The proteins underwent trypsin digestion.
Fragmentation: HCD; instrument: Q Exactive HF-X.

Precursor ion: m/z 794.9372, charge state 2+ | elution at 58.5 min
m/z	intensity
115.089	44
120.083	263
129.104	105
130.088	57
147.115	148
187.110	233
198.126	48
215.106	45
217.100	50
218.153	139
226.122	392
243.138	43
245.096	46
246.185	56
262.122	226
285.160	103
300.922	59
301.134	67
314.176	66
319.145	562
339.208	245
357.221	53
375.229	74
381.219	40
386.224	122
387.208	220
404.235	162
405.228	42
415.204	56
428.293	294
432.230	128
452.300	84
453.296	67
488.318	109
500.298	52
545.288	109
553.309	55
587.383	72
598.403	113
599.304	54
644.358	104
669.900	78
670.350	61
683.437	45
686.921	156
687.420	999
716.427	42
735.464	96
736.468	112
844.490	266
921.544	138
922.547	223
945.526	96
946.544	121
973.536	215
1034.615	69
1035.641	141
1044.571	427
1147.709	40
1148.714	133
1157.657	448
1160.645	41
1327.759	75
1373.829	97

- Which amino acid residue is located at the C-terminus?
  K, lysine.

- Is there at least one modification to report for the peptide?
  No, nothing to report.

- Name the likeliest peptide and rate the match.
  FNGILAEGAEVIEVK
Probability: 90%

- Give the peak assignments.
  120.083 -> imm(F), 129.104 -> y1-18, 130.088 -> y1-17, 147.115 -> y1, 245.096 -> b2-17, 246.185 -> y2, 262.122 -> b2, 285.160 -> int. NGI, 301.134 -> b3-18, 314.176 -> int. LAE, 319.145 -> b3, 357.221 -> y3-18, 375.229 -> y3, 404.235 -> a4, 415.204 -> b4-17, 432.230 -> b4, 488.318 -> y4, 587.383 -> y5, 716.427 -> y6, 844.490 -> y8, 973.536 -> y9, 1044.571 -> y10, 1157.657 -> y11, 1327.759 -> y13
Probable second peptide in the scan: DVPQLIWHGLPLAK [z=2] - 215.106 -> b2, 218.153 -> y2, 428.293 -> y4, 553.309 -> b5, 598.403 -> y6, 735.464 -> y7, 921.544 -> y8, 1147.709 -> y10